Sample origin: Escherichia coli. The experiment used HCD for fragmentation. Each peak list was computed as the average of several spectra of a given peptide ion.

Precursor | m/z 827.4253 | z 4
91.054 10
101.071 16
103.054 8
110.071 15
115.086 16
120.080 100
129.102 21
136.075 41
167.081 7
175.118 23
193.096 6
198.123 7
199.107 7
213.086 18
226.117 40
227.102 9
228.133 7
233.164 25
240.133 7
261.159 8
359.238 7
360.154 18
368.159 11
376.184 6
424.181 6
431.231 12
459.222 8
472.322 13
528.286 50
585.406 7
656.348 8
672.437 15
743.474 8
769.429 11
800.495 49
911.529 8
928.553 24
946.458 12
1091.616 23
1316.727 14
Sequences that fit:
1) FLDEKGQQPN[Deamidated]PDFVLNFPQYQGASILLAR (about even)
2) FLDEKGQQPNPDFVLN[Deamidated]FPQYQGASILLAR (about even)
Protein match: 3-isopropylmalate dehydratase small subunit (leuD, P30126)
Location: 49-77
Interpreted peaks for the leading candidate:
101.071 imm(Q)
120.080 imm(F)
136.075 imm(Y)
175.118 y1
198.123 internal-QP-CO
213.086 internal-PN[Deamidated]
226.117 internal-QP
228.133 internal-LN
233.164 a2
261.159 b2
359.238 y3
360.154 internal-PDF
376.184 b3
459.222 internal-PDFV
472.322 y4
585.406 y5
672.437 y6
743.474 y7
800.495 y8
911.529 y9-NH3
928.553 y9
946.458 b8
1091.616 y10
1316.727 y12